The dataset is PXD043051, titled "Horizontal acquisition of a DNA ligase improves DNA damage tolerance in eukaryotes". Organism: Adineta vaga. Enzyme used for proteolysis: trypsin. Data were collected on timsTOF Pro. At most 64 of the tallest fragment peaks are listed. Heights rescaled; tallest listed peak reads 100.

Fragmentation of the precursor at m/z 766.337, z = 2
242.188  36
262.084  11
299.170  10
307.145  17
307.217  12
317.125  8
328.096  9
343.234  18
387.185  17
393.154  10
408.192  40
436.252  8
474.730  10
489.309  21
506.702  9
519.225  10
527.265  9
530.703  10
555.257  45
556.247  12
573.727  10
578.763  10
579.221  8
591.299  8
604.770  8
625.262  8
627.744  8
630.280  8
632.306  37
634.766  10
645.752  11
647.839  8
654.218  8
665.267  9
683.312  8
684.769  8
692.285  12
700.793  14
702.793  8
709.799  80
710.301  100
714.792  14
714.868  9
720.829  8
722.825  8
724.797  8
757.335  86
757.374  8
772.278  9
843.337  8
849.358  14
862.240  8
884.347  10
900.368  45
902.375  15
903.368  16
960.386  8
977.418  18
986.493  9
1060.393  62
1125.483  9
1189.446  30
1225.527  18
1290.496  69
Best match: LKTEC(cam)GC(cam)QFTC(cam)K 99%
PTMs: carbamidomethylation on C5, carbamidomethylation on C7 and carbamidomethylation on C11
Calculated monoisotopic mass: 1530.6629 Da
Intensity explained: 67%
Peak identities: {"b2": 242.19, "internal TC(cam)": 262.08, "y2": 307.15, "b3": 343.23, "y3": 408.19, "internal KTEC(cam)": 519.23, "y8^2": 530.70, "y4": 555.26, "b5": 632.31, "y10^2": 645.75, "y5": 683.31, "b11-NH3^2": 684.77, "y11-H2O^2": 700.79, "y11^2": 709.80, "y11^2 M+1": 710.30, "prec-H2O^2": 757.34, "y6": 843.34, "b7": 849.36, "y7": 900.37, "b8-NH3": 960.39, "b8": 977.42, "y8": 1060.39, "y9": 1189.45, "b10": 1225.53, "y10": 1290.50}